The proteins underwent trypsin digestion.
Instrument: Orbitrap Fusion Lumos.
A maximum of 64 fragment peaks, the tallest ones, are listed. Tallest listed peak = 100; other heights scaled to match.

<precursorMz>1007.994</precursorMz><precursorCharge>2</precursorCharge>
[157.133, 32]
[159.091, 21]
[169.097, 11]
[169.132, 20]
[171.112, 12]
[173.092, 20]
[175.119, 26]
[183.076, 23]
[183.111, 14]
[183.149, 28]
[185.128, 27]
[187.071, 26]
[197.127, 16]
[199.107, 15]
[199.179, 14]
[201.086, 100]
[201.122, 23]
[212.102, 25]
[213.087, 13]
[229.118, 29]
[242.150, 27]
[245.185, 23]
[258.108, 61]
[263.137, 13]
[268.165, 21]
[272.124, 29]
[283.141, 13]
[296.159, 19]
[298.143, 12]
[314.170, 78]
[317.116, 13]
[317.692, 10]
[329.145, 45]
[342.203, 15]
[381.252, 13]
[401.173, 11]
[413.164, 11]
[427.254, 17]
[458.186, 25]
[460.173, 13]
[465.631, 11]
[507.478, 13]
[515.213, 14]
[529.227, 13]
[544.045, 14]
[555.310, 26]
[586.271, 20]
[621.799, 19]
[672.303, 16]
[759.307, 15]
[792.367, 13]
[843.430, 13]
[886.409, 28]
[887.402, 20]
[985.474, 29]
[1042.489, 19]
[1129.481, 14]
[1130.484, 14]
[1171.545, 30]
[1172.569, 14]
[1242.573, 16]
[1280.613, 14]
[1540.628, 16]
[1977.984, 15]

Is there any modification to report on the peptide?
No modification to report.

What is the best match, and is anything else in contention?
EAIIQSEDVGEAAEGAEALI
Certainty: very high, 99%

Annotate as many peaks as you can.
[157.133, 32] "n/a"
[159.091, 21] "n/a"
[169.097, 11] "n/a"
[169.132, 20] "n/a"
[171.112, 12] "n/a"
[173.092, 20] "a2"
[175.119, 26] "n/a"
[183.076, 23] "b2-H2O"
[183.111, 14] "n/a"
[183.149, 28] "n/a"
[185.128, 27] "n/a"
[187.071, 26] "n/a"
[197.127, 16] "n/a"
[199.107, 15] "n/a"
[199.179, 14] "n/a"
[201.086, 100] "b2"
[201.122, 23] "n/a"
[212.102, 25] "n/a"
[213.087, 13] "n/a"
[229.118, 29] "n/a"
[242.150, 27] "n/a"
[245.185, 23] "y2"
[258.108, 61] "internal GEA"
[263.137, 13] "n/a"
[268.165, 21] "n/a"
[272.124, 29] "internal DVG"
[283.141, 13] "n/a"
[296.159, 19] "b3-H2O"
[298.143, 12] "n/a"
[314.170, 78] "b3"
[317.116, 13] "n/a"
[317.692, 10] "n/a"
[329.145, 45] "internal GEAA"
[342.203, 15] "n/a"
[381.252, 13] "n/a"
[401.173, 11] "n/a"
[413.164, 11] "n/a"
[427.254, 17] "b4"
[458.186, 25] "n/a"
[460.173, 13] "n/a"
[465.631, 11] "n/a"
[507.478, 13] "n/a"
[515.213, 14] "n/a"
[529.227, 13] "n/a"
[544.045, 14] "n/a"
[555.310, 26] "b5"
[586.271, 20] "n/a"
[621.799, 19] "n/a"
[672.303, 16] "n/a"
[759.307, 15] "n/a"
[792.367, 13] "n/a"
[843.430, 13] "n/a"
[886.409, 28] "b8"
[887.402, 20] "n/a"
[985.474, 29] "b9"
[1042.489, 19] "b10"
[1129.481, 14] "n/a"
[1130.484, 14] "n/a"
[1171.545, 30] "b11"
[1172.569, 14] "n/a"
[1242.573, 16] "b12"
[1280.613, 14] "n/a"
[1540.628, 16] "n/a"
[1977.984, 15] "n/a"

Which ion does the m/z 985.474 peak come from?
m/z 985.474 corresponds to b9, i.e. the first 9 residues (EAIIQSEDV), charge 1+.

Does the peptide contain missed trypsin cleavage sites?
No missed sites.